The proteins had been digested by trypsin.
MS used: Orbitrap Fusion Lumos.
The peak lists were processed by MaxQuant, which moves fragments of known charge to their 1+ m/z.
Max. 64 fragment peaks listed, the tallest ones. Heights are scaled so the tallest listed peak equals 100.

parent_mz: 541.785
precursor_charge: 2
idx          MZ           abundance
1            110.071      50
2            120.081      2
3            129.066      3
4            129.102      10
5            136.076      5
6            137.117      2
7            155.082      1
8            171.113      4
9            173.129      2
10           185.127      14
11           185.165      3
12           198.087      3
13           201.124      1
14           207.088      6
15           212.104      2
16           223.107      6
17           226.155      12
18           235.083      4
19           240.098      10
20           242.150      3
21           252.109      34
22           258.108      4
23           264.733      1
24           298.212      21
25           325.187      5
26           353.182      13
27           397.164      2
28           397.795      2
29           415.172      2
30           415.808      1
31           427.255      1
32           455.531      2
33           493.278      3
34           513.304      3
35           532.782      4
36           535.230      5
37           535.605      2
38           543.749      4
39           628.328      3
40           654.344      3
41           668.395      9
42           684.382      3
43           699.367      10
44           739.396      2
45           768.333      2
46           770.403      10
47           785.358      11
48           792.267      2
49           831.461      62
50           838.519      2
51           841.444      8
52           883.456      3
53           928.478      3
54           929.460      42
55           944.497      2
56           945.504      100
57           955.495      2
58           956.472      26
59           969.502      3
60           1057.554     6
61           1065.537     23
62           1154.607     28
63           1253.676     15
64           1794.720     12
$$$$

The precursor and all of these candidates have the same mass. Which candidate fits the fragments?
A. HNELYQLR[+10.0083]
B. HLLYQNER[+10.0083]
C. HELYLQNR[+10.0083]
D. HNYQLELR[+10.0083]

D, that is, HNYQLELR[+10.0083]. In terms of matched b and y ions, the counts are 6 for A, 2 for B, 2 for C and 9 for D.

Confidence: 0.99
Interpreted peaks:
mz,ion
110.071,H immonium
136.076,Y immonium
185.127,y1
235.083,b2-NH3
242.150,QL internal
252.109,b2
298.212,y2
397.164,b3-H2O
415.172,b3
427.255,y3
532.782,precursor-H2O^2
668.395,y5
768.333,b6-NH3
785.358,b6
831.461,y6
928.478,y7-NH3
945.504,y7